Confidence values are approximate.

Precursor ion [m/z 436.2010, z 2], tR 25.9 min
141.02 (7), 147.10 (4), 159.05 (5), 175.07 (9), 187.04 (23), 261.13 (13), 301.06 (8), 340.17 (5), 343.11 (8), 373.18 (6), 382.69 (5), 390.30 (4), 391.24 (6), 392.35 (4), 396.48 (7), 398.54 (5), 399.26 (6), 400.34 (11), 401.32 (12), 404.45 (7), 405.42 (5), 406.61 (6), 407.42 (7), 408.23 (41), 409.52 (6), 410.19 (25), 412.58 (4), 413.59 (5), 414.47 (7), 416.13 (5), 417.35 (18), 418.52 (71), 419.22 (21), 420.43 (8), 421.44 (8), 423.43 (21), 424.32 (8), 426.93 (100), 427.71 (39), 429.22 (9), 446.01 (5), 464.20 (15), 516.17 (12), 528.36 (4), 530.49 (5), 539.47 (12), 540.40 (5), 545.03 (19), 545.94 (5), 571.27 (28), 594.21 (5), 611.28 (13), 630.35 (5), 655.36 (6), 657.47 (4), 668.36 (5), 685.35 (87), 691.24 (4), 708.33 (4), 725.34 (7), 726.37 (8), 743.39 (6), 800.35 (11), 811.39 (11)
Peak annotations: 147.10 = y1, 261.13 = y2, 408.23 = y3, 571.27 = y4, 685.35 = y5, 343.11 = y5 2+, 800.35 = y6, 187.04 = b2, 301.06 = b3, 464.20 = b4, 611.28 = b5, 725.34 = b6, 390.30 = y3-H2O, 391.24 = y3-NH3, 668.36 = y5-NH3, 594.21 = b5-NH3, 708.33 = b6-NH3, 159.05 = a2, 426.93 = parent-H2O 2+
Peptide call: ADNYFNK
How sure: near certain
PTMs: none
Elemental formula: C39H54N10O13
Calculated mass: 870.3872 Da
Error: +0.3 ppm
Share of listed intensity explained: 45%
Backbone bonds with an ion: 6 of 6
Species: Butyrivibrio fibrisolvens
Measured neutral mass: 870.387 Da
Residues the ladder does not order: none

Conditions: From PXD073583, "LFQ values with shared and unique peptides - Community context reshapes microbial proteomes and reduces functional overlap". Conditions of this sample: medium: YCFA medium. The proteins were cleaved with trypsin. The fragmentation method was CID. Fragments were measured at unit resolution, so match them within 0.5 m/z.